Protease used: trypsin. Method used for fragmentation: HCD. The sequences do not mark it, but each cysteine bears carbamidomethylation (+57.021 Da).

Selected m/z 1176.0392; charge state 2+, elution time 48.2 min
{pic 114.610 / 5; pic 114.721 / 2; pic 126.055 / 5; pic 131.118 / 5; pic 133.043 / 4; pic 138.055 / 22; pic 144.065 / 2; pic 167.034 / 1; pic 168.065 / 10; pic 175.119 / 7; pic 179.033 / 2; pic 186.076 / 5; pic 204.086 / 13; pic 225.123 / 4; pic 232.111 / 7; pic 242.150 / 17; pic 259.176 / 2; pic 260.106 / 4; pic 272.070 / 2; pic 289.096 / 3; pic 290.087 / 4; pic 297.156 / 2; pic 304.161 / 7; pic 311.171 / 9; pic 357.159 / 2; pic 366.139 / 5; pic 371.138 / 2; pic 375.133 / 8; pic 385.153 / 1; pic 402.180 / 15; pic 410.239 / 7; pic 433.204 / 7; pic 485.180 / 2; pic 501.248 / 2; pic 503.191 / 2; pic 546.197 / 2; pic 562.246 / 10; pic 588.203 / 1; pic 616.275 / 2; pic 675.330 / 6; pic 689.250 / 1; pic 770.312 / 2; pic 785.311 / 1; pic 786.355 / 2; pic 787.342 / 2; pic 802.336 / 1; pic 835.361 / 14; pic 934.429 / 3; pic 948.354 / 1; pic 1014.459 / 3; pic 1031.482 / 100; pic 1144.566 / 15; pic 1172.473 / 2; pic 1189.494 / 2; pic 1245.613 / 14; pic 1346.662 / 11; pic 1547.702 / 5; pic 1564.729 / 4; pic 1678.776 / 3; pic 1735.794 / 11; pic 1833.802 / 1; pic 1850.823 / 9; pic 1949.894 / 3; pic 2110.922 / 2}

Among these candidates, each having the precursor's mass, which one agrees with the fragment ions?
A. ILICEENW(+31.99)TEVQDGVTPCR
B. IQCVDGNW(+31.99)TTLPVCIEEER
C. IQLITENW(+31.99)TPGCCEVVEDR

IQCVDGNW(+31.99)TTLPVCIEEER (B).

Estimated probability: 0.90
Annotation:
175.119 y1
304.161 y2
433.204 y3
562.246 y4
675.330 y5
835.361 y6
934.429 y7
1031.482 y8
1144.566 y9
1245.613 y10
1346.662 y11
1564.729 y12
1678.776 y13
1735.794 y14
1850.823 y15
1949.894 y16
242.150 b2
402.180 b3
501.248 b4
616.275 b5
787.342 b7
1014.459 y8-NH3
1547.702 y12-NH3
1833.802 y15-NH3
225.123 b2-NH3
385.153 b3-NH3
770.312 b7-NH3
1189.494 b10-H2O
232.111 internal-CV-CO
260.106 internal-CV
289.096 internal-QC
357.159 internal-PVC
375.133 internal-CVD
503.191 internal-QCVD
133.043 C(cam) immonium